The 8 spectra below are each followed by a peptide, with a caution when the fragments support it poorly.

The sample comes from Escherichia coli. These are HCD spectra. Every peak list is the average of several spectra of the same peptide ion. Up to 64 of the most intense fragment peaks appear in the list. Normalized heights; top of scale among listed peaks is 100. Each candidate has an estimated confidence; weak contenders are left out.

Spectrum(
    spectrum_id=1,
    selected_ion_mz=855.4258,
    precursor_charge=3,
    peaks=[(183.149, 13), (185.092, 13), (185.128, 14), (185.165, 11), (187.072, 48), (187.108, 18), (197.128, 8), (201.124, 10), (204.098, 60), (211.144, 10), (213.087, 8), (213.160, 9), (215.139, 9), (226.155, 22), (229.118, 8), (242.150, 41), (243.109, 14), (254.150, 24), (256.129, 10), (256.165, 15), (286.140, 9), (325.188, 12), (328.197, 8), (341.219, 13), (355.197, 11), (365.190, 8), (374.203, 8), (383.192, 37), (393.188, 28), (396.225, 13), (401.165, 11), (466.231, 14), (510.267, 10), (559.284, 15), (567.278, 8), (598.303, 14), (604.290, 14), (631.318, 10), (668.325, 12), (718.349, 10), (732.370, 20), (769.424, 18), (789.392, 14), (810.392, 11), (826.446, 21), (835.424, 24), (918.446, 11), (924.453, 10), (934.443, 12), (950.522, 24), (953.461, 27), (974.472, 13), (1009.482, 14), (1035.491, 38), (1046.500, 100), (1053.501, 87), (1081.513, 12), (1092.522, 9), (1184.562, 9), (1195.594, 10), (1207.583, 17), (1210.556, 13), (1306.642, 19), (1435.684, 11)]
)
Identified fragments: y2+ +AN = 204.098; y4+ +GL = 374.203; y6+ +GQ = 559.284; y8+ +PL = 769.424; y9+ +G = 826.446; b3+ +TPG = 256.129; b4+ +H = 393.188; b7+ +PEI = 732.370; b8+ +G = 789.392; b10+ +YT = 1053.501; b12+ +PG = 1207.583; b12++ = 604.290; b13+ +V = 1306.642; b14+ +E = 1435.684; b14++ = 718.349; y2-NH3+ = 187.072; b9-H2O+ = 934.443; b10-H2O+ = 1035.491; b16-H2O++ = 810.392; a4+ = 365.190; internal-GLA = 242.150; internal-GQG = 243.109; internal-PGV = 254.150; internal-GVE = 286.140; internal-GPLG = 325.188; internal-TPGV = 355.197; internal-PGVE = 383.192; internal-PLGQ = 396.225; internal-PGHPEI = 631.318
Putative IDs:
#1 TPGHPEIGYTPGVETTTGPLGQGLAN (0.99)

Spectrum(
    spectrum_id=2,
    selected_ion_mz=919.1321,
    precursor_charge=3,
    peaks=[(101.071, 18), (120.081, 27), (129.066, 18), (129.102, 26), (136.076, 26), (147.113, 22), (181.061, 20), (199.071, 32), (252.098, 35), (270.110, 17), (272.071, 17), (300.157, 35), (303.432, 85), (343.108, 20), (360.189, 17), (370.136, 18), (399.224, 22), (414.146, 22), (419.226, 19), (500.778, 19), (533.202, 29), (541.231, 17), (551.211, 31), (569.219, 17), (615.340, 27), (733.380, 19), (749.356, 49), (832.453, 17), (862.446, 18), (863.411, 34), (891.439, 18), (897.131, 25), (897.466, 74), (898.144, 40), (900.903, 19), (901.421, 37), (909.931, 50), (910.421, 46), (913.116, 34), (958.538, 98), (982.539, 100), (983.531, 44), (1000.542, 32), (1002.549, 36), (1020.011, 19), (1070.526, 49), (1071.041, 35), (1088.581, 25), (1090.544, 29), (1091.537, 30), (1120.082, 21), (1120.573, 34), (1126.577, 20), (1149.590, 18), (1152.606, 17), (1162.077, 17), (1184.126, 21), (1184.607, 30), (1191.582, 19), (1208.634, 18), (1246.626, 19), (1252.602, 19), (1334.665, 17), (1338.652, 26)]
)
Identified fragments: y1+ +K = 147.113; y6+ = 733.380; y7+ +V = 832.453; y9+ +GL = 1002.549; y10+ +M[Oxidation] = 1149.590; y19++ = 1071.041; y20++ +V = 1120.573; y21++ +K = 1184.607; y24++ +SNV = 1334.665; b6+ = 615.340; y1-H2O+ = 129.102; y21-CH4SO++ = 1152.606; precursor-H2O+++ = 913.116; immonium F = 120.081
Putative IDs:
#1 SSNVKVTTEN[Deamidated]GEVFLM[Oxidation]GLVTEREAK (0.65)
#2 SSN[Deamidated]VKVTTENGEVFLM[Oxidation]GLVTEREAK (0.25)
The site of the modification is ambiguous.

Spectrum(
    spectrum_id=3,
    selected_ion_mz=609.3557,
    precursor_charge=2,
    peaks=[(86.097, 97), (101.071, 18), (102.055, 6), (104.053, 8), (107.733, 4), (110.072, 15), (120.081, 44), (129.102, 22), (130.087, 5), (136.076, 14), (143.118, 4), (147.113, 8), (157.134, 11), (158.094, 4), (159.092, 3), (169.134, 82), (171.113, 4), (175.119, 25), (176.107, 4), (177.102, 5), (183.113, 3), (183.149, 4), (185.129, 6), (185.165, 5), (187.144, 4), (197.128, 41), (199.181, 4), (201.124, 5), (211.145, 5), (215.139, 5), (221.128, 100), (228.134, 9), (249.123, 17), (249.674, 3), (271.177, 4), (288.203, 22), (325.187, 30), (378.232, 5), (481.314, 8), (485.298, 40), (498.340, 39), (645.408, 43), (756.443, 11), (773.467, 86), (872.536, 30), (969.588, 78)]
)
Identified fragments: y1+ +R = 175.119; y2+ +L = 288.203; y4+ +PL = 498.340; y5+ +F = 645.408; y6+ +Q = 773.467; y7+ +V = 872.536; y8+ +P = 969.588; y8++ = 485.298; b2+ +TF = 249.123; y1-NH3+ = 158.094; y2-NH3+ = 271.177; y4-NH3+ = 481.314; y6-NH3+ = 756.443; a2+ = 221.128; internal-PV-CO = 169.134; internal-PL-CO = 183.149; internal-PV = 197.128; internal-PL = 211.145; internal-VQ = 228.134; internal-PVQ = 325.187; immonium L/I = 86.097; immonium Q = 101.071; immonium F = 120.081
Putative IDs:
#1 TFPVQFPLLR (0.99)

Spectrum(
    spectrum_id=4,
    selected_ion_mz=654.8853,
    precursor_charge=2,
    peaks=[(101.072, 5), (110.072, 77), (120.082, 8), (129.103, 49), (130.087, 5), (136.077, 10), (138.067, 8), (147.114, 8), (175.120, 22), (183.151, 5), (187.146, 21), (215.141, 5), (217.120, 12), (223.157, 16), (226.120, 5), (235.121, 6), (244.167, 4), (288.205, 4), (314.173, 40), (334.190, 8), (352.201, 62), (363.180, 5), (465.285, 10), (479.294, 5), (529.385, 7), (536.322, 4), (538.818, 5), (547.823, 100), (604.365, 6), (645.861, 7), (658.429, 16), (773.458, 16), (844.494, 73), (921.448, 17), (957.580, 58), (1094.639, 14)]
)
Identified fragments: y1+ +R = 175.120; y2+ +I = 288.205; y4+ +KL = 529.385; y5+ +E = 658.429; y6+ +D = 773.458; y7+ +A = 844.494; y8+ +L = 957.580; y8++ = 479.294; y9+ +H = 1094.639; y9++ = 547.823; y10++ +L = 604.365; b2+ +TL = 215.141; b3+ +H = 352.201; b4+ +L = 465.285; b5+ +A = 536.322; y9-H2O++ = 538.818; b3-H2O+ = 334.190; a2+ = 187.146; immonium H = 110.072
Putative IDs:
#1 TLHLADEKLIR (0.99)

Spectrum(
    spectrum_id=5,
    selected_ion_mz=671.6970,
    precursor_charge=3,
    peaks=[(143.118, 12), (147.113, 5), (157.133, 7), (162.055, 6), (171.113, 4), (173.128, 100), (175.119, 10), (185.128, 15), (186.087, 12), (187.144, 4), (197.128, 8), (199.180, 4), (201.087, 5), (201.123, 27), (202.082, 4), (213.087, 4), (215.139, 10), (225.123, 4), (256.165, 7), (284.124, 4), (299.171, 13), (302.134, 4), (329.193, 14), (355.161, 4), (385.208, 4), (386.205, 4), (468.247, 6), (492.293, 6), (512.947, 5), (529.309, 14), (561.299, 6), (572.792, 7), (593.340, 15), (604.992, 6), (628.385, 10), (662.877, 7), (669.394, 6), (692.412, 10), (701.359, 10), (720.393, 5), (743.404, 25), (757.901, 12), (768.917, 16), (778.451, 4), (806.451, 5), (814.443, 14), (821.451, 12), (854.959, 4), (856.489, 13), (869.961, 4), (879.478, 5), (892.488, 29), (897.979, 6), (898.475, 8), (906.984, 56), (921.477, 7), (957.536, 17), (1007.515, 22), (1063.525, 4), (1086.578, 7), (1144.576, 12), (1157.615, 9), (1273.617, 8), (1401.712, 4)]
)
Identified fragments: y1+ +R = 175.119; y4+ +GFI = 492.293; y5+ +T = 593.340; y6+ +V = 692.412; y7+ +E = 821.451; y8+ +A = 892.488; y9+ +N[Deamidated] = 1007.515; y10+ +H = 1144.576; y10++ = 572.792; y11+ +E = 1273.617; y12+ +K = 1401.712; y12++ = 701.359; y13++ +L = 757.901; y14++ +L = 814.443; y16++ +GQ = 906.984; y16+++ = 604.992; b2+ +TV = 201.123; b4+ +GQ = 386.205; b10++ = 561.299; y15-NH3++ = 869.961; y16-H2O++ = 897.979; y16-NH3++ = 898.475; a2+ = 173.128; internal-GQ = 186.087; internal-AE = 201.087; internal-GQL = 299.171
Putative IDs:
#1 TVGQLLKEHN[Deamidated]AEVTGFIR (0.99)

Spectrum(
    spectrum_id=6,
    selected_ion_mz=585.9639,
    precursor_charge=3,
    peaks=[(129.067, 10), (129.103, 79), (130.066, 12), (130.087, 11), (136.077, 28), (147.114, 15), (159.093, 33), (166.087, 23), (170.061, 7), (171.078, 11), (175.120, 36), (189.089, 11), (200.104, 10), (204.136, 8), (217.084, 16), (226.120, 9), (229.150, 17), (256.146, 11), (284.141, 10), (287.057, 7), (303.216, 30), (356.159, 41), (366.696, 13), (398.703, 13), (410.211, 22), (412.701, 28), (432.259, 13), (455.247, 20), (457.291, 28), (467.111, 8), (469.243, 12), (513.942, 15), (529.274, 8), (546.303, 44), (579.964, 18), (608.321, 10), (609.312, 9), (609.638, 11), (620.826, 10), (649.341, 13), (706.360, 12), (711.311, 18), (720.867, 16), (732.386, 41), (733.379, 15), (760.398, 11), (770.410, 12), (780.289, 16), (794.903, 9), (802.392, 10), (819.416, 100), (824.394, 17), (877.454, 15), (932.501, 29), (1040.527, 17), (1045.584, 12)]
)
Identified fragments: y1+ +R = 175.120; y2+ +K = 303.216; y3+ +E = 432.259; y4+ +N = 546.303; y5+ +W = 732.386; y5++ = 366.696; y6+ +S = 819.416; y6++ = 410.211; y7+ +L = 932.501; y8+ +L = 1045.584; y10++ +HD = 649.341; y11++ +N = 706.360; y12++ +K = 770.410; y12+++ = 513.942; b2+ +TD = 217.084; b6+ = 711.311; b6++ = 356.159; b7+ +L = 824.394; b7++ = 412.701; b8++ +L = 469.243; y4-NH3+ = 529.274; y6-NH3+ = 802.392; a2+ = 189.089; precursor-H2O+++ = 579.964; immonium W = 159.093; y5+ isotope = 733.379
Putative IDs:
#1 TDKNHDLLSWNEKR (0.99)

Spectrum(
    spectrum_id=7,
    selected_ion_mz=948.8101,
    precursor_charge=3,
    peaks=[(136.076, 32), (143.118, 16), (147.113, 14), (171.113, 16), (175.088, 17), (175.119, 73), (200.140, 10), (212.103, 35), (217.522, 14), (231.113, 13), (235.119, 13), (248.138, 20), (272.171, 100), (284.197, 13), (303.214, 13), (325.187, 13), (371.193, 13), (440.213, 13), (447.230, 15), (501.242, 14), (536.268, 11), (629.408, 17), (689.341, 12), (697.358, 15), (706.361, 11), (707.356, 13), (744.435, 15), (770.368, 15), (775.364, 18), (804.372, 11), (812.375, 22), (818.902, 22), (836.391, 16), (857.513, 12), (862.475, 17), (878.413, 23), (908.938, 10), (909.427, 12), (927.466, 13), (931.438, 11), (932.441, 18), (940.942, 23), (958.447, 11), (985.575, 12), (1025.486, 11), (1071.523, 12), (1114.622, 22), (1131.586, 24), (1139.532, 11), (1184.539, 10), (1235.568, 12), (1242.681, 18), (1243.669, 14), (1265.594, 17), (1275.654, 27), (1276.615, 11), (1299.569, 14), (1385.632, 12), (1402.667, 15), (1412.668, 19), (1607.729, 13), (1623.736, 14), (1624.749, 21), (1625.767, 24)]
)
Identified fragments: y1+ +R = 175.119; y2+ +K = 303.214; y5+ +NLV = 629.408; y6+ +D = 744.435; y7+ +L = 857.513; y8+ +Q = 985.575; y9+ +E = 1114.622; y10+ +Q = 1242.681; b4+ = 501.242; b6+ +PV = 697.358; b8+ +M[Oxidation]N = 958.447; b9+ +L = 1071.523; b9++ = 536.268; precursor-CH4SO+++ = 927.466; internal-EQL = 371.193; y10+ isotope = 1243.669
Putative IDs:
#1 TNREPVM[Oxidation]NLSESEVQEQLDNLVKR (0.99)

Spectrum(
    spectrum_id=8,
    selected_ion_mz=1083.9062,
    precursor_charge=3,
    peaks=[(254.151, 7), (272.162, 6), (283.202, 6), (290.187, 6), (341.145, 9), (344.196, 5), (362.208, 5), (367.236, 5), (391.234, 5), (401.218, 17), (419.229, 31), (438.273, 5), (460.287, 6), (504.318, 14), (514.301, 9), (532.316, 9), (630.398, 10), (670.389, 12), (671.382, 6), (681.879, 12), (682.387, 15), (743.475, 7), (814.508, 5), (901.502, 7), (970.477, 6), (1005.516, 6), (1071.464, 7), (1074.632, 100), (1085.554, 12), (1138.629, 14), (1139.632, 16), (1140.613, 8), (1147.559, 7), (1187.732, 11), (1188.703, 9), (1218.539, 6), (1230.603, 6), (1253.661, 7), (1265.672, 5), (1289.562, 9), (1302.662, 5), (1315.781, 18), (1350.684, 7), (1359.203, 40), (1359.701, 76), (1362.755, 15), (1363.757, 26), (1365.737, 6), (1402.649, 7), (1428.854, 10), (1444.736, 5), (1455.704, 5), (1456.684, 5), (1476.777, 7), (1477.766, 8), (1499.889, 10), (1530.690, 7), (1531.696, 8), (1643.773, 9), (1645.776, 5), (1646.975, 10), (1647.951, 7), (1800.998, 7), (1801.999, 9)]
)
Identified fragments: y4+ = 460.287; y6+ +GI = 630.398; y7+ +L = 743.475; y8+ +A = 814.508; y10+ +PY = 1074.632; y11+ +I = 1187.732; y12+ +Q = 1315.781; y13+ +I = 1428.854; y14+ +A = 1499.889; y15+ +F = 1646.975; y22++ = 1253.661; y24++ +PD = 1359.701; y26++ +GI = 1444.736; b3+ +TLF = 362.208; b4+ +G = 419.229; b5+ +I = 532.316; y23-NH3++ = 1302.662; y24-H2O++ = 1350.684; b3-H2O+ = 344.196; b4-H2O+ = 401.218; b5-H2O+ = 514.301; a4+ = 391.234; a5+ = 504.318; internal-PDQ = 341.145
Putative IDs:
#1 TLFGIPDQEEETN[Deamidated]KFAIQIPYALGIIATR (0.99)